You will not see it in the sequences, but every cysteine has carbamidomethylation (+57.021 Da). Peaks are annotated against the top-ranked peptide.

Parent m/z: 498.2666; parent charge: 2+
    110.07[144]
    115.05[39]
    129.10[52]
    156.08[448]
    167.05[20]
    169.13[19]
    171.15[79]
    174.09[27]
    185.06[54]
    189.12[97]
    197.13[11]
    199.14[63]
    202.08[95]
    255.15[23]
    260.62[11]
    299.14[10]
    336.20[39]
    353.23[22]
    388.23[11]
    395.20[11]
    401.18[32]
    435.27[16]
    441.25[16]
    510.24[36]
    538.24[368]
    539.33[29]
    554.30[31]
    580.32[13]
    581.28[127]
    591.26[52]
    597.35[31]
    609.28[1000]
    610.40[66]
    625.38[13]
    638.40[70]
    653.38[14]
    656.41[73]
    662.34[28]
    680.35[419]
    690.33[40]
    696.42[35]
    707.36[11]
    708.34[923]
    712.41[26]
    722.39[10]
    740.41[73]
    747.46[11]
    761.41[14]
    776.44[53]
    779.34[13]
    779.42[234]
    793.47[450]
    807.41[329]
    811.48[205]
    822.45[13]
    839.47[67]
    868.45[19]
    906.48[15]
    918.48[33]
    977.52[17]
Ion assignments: 609.28 b5 | 708.34 b6 | 680.35 a6 | 538.24 b4 | 807.41 b7 | 779.42 a7 | 110.07 H immonium | 581.28 a5 | 189.12 y2 | 171.15 int(VV-28) | 199.14 int(VV) | 591.26 b5-18 | 690.33 b6-18 | 510.24 a4 | 401.18 b3 | 906.48 b8 | 260.62 b4-18^2 | 395.20 b7-18^2
Peptide candidates: {"ERDHAVVVA": "99%"}
Mods: none | Elemental formula: C42H70N14O14 | Monoisotopic mass: 994.5196 Da | Observed mass: 994.519 Da | Order not fixed by the main ion series: E1-D3

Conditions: Source species: Caenorhabditis elegans. Conditions of this sample: strain: syp-4::ha(ie29); gfp::cosa-1(meIs8); genotype: HA-tagged SYP-4, GFP-tagged COSA-1; material: meiotic nuclei from germline; time: young adult (48 hours after L1); medium: peptone-enriched nematode growth medium with E. coli OP50; treatment: bait: anti-HA antibody (SYP-4::HA); extract: anti-HA immunoprecipitation, in-gel digestion. Peptides were generated by digestion with chymotrypsin.